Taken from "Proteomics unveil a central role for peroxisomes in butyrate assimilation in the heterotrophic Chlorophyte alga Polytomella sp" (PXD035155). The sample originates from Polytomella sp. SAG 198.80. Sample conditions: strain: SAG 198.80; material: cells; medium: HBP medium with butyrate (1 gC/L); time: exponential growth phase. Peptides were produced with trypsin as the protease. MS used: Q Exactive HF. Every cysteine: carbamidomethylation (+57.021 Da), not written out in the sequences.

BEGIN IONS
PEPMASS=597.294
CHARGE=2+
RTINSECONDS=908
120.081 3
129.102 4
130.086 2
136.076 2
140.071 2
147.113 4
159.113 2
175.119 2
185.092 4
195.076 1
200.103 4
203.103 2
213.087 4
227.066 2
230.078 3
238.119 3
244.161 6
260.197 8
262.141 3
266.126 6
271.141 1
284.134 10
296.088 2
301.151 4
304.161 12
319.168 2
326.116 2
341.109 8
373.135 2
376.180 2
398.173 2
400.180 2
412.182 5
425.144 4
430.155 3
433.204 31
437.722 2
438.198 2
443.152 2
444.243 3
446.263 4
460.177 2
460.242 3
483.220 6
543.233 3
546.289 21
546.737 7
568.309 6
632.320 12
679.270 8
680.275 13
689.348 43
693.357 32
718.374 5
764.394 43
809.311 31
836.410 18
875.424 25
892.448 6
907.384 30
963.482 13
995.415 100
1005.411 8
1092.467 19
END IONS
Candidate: ETAQAFIGNDK (99%)
Chemical formula: C51H80N14O19; Monoisotopic mass: 1192.5724 Da; Backbone bonds with an ion: 9 of 10; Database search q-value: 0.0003; Residues whose order the peaks leave open: E1-T2
Ions assigned: 147.113 -> y1, 262.141 -> y2, 376.180 -> y3, 433.204 -> y4, 546.289 -> y5, 693.357 -> y6, 764.394 -> y7, 892.448 -> y8, 963.482 -> y9, 129.102 -> y1-H2O, 130.086 -> y1-NH3, 875.424 -> y8-NH3, 437.722 -> y8-H2O(2+), 213.087 -> b2-H2O, 412.182 -> b4-H2O, 483.220 -> b5-H2O, 203.103 -> a2, 271.141 -> internal-AQA, 301.151 -> internal-TAQ, 400.180 -> internal-IGND, 120.081 -> imm(F)